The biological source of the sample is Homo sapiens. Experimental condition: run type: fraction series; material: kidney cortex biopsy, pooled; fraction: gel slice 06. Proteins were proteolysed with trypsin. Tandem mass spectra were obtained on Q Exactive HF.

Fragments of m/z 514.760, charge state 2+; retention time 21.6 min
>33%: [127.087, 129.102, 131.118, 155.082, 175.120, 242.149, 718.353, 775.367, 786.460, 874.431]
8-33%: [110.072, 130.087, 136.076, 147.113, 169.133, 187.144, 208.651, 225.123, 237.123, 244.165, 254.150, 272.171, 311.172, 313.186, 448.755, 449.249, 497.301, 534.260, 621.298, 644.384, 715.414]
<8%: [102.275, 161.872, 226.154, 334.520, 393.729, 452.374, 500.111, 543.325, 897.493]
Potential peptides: {"GPVGPSGGGSTR": "confident, 99%"}
Modified residues: none
Elemental formula: C41H69N15O16
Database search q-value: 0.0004
From protein: SH3 domain and tetratricopeptide repeat-containing protein 1 (SH3TC1, Q8TE82)
Position in protein: 18-29
Species: Homo sapiens
Stretches of unproven order: G1-P2, G7-T11
Matched peaks: y1 = 175.120 | y6 = 534.260 | y7 = 621.298 | y8 = 718.353 | y9 = 775.367 | y10 = 874.431 | b2 = 155.082 | b3 = 254.150 | b4 = 311.172 | a2 = 127.087 | a3 = 226.154